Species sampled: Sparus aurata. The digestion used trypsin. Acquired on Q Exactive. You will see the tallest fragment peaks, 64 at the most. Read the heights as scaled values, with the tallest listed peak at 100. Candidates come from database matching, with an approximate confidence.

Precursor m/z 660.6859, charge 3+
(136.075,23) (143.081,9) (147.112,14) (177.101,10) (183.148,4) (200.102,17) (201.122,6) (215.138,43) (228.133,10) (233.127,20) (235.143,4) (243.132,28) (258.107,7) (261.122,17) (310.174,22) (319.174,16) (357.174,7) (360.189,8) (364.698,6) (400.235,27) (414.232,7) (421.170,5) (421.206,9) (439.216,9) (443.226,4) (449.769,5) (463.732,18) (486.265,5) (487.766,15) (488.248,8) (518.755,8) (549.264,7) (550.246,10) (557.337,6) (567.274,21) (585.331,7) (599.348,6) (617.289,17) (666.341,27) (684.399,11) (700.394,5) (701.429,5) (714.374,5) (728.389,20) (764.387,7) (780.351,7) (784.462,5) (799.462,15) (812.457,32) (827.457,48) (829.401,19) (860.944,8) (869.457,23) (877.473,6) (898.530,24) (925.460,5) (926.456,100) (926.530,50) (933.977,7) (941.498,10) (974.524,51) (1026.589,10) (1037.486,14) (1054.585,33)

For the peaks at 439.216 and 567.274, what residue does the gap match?
The gap is 128.058, which matches glutamine (Q), residue mass 128.059.

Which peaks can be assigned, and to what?
147.112: y1
310.174: y2
439.216: y3
567.274: y4
666.341: y5
829.401: y6
926.456: y7
463.732: y7^2
869.457: y14^2
933.977: y15^2
243.132: b2
599.348: b5
728.389: b6
364.698: b6^2
827.457: b7
414.232: b7^2
926.530: b8
1054.585: b9
421.206: y3-H2O
549.264: y4-H2O
550.246: y4-NH3
1037.486: y8-NH3
518.755: y8-H2O^2
860.944: y14-NH3^2
925.460: y15-NH3^2
215.138: a2
700.394: a6
799.462: a7
898.530: a8
1026.589: a9
201.122: SL internal
228.133: VQ internal
233.127: PY-CO internal
258.107: QE internal
261.122: PY internal
357.174: VQE internal
360.189: PYV internal
421.170: QEY internal
486.265: ESLR internal
488.248: VQPY internal
617.289: PYVQE internal
780.351: PYVQEY internal
136.075: imm. Y

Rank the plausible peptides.
1. LESLREVVQPYVQEYK, 0.99
Likely also present: AAGFPLNDQLFK/2 at m/z 660.85, with b2 143.081, b3 200.102, y6 764.387, y7 877.473, y8 974.524